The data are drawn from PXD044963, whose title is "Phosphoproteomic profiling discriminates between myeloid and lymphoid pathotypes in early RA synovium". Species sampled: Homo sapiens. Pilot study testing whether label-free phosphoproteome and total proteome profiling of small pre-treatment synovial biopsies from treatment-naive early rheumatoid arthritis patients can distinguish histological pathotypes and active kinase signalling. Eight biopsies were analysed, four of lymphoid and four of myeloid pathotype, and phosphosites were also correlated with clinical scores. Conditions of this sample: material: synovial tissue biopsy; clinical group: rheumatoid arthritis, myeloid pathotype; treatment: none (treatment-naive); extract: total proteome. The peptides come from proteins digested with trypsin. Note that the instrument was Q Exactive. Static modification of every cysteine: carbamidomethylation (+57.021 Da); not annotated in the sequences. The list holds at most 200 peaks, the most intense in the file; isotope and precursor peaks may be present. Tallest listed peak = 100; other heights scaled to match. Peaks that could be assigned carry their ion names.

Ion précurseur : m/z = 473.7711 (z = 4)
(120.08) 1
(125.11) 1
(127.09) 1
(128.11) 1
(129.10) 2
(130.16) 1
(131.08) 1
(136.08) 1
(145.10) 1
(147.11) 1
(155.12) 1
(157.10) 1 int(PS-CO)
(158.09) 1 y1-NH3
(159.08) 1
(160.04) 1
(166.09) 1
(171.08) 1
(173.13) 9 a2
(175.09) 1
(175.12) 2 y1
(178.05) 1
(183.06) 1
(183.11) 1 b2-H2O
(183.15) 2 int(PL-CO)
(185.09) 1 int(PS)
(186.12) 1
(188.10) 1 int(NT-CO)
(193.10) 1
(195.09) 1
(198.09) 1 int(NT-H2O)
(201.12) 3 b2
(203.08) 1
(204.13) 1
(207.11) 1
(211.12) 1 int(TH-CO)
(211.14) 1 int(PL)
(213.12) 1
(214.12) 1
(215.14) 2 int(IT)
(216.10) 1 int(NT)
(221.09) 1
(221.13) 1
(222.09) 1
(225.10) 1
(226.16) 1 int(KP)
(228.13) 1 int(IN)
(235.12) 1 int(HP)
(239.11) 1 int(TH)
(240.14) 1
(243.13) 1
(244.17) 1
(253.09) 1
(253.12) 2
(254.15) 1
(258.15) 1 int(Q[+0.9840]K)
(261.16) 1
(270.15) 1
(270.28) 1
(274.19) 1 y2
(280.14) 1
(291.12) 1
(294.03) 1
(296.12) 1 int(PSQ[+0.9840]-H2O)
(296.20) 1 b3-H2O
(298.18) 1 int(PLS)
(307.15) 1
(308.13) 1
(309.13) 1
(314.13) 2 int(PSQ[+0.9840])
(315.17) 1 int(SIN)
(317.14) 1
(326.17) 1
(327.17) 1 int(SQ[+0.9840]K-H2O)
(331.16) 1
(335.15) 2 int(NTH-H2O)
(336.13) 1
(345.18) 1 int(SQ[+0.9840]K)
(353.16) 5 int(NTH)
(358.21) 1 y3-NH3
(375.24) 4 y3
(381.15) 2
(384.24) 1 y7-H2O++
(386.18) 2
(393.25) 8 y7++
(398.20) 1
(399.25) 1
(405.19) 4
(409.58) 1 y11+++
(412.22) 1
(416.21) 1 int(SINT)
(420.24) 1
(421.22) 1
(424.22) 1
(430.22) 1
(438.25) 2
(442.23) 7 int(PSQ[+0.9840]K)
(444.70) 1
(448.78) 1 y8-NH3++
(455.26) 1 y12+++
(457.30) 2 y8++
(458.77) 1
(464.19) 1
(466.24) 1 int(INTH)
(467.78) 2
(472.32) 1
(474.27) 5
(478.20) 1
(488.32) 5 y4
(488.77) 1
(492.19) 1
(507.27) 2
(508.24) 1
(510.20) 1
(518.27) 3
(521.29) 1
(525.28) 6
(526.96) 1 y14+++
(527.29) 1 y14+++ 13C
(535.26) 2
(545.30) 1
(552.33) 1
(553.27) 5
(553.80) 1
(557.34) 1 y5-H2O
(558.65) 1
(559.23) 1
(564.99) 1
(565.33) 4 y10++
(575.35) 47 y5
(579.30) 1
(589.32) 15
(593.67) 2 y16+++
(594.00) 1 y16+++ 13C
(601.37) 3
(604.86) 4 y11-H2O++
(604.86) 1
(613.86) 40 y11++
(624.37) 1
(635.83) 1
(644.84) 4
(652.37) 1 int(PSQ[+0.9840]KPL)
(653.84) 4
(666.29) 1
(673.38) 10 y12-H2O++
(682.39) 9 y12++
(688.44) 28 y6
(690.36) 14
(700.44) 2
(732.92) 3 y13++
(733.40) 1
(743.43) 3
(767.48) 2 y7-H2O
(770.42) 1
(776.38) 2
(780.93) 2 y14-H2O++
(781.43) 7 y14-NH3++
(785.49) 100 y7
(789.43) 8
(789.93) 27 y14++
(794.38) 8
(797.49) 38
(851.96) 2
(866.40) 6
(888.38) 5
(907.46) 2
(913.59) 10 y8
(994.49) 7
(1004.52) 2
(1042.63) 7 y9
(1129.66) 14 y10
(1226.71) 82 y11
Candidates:
  LSINTHPSQ[+0.9840]KPLSITVR [very strong]
Modified residues: deamidation on Q9 | Calculated mass: 1891.0527 Da | Mass error: +1.4 ppm | Explained intensity: 70% | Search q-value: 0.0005 | Protein match: Complement C3 (C3, P01024) | Order taken from the database: none